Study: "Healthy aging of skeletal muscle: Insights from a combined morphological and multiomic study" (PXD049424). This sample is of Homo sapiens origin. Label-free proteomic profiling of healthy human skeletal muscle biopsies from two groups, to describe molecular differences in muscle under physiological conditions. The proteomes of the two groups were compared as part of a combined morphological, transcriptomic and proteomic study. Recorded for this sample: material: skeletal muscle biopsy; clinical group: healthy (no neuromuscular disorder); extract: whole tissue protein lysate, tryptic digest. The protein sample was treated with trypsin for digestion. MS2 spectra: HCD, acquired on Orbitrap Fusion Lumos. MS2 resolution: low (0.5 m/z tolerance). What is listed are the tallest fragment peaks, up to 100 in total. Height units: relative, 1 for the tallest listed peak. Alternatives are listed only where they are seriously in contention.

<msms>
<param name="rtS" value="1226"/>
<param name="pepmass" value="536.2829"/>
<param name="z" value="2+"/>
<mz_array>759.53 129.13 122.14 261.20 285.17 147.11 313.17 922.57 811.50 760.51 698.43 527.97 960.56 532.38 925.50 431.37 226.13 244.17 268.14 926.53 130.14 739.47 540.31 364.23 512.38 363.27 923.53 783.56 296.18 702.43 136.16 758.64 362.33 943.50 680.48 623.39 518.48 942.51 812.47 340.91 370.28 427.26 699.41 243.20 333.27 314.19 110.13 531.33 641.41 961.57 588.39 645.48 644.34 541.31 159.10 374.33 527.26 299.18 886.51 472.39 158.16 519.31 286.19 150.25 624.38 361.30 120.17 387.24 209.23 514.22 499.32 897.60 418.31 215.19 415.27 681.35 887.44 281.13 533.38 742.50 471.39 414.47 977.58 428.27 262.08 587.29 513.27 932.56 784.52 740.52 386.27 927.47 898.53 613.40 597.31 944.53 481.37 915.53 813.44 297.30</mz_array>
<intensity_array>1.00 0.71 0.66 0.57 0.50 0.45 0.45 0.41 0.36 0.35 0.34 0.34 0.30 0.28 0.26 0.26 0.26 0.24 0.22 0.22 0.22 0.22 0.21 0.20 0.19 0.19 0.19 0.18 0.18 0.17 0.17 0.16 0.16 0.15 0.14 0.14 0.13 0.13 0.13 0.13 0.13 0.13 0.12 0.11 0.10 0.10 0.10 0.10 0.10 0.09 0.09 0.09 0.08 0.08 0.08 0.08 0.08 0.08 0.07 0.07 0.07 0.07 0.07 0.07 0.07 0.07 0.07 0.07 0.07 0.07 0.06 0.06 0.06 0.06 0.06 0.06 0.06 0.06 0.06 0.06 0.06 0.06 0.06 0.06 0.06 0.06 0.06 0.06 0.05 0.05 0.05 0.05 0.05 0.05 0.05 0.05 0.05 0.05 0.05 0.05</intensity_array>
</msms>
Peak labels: no ion series assigned
Peptide: none found
Precursor neutral mass: 1070.551 Da